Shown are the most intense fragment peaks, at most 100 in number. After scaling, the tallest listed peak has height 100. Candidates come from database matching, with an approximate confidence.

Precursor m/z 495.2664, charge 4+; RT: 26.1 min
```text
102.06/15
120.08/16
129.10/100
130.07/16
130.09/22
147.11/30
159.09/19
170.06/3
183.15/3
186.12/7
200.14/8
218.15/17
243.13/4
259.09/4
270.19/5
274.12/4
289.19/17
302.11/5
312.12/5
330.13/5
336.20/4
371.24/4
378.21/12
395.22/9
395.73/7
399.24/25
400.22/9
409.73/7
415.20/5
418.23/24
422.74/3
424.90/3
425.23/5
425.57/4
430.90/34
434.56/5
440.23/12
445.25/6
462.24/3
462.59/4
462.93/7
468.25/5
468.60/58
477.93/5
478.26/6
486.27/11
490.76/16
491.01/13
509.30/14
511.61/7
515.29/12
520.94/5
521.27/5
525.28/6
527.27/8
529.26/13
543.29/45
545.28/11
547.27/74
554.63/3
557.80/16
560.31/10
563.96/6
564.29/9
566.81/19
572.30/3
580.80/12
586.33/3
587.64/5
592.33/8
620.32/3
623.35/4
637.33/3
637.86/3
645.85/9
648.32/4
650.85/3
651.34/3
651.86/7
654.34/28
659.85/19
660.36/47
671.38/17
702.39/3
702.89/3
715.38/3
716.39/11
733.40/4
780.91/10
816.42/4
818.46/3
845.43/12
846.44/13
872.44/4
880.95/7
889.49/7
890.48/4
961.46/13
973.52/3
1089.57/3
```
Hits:
  RIESGKFAKDWLEEAAK (99%)
Modifications: none
Molecular formula: C89H140N24O27
Error: +2.3 ppm
Matched intensity: 77%
Cleavages seen: 15 of 16
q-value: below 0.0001
Protein match: Ketol-acid reductoisomerase (NADP(+)) (ilvC, B2URB8)
Taxon: Akkermansia muciniphila
Annotation: y(1) at 147.11, y(2) at 218.15, y(3) at 289.19, y(4) at 418.23, y(5) at 547.27, y(6) at 660.36, y(7) at 846.44, y(8) at 961.46, y(9) at 1089.57, y(9)^2+ at 545.28, y(10)^2+ at 580.80, y(11)^2+ at 654.34, y(14)^3+ at 527.27, b(2) at 270.19, b(3) at 399.24, b(4) at 486.27, b(5) at 543.29, b(6) at 671.38, b(6)^2+ at 336.20, b(7) at 818.46, b(7)^2+ at 409.73, b(8) at 889.49, b(8)^2+ at 445.25, b(9)^2+ at 509.30, b(10)^2+ at 566.81, b(10)^3+ at 378.21, b(11)^2+ at 659.85, b(11)^3+ at 440.23, b(12)^2+ at 716.39, b(12)^3+ at 477.93, b(13)^2+ at 780.91, b(13)^3+ at 520.94, b(14)^2+ at 845.43, b(14)^3+ at 563.96, b(15)^2+ at 880.95, b(15)^3+ at 587.64, y(1)-H2O at 129.10, y(1)-NH3 at 130.09, y(2)-H2O at 200.14, y(4)-H2O at 400.22, y(5)-H2O at 529.26, y(7)-NH3^2+ at 415.20, b(5)-H2O at 525.28, b(10)-H2O^2+ at 557.80, b(11)-H2O^2+ at 650.85, b(11)-NH3^2+ at 651.34, b(15)-NH3^2+ at 872.44, a(3) at 371.24, a(5) at 515.29, parent-H2O^4+ at 490.76, parent-NH3^4+ at 491.01, internal-GK at 186.12, internal-IE at 243.13, internal-EE at 259.09, internal-DW-CO at 274.12, internal-DW at 302.11, internal-EEA-H2O at 312.12, internal-EEA at 330.13, internal-FAKD at 462.24, immonium E at 102.06, immonium F at 120.08, immonium W at 159.09, b(12)^3+ M+1 at 478.26, b(14)^3+ M+1 at 564.29

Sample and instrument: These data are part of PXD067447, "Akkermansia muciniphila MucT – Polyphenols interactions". Species sampled: Akkermansia muciniphila ATCC BAA-835. Sample details: strain: MucT (ATCC BAA-835); material: cells; medium: basal medium; treatment: vehicle control; time: 21 h. For digestion, trypsin was used. Measured on Orbitrap Exploris 480 (HCD).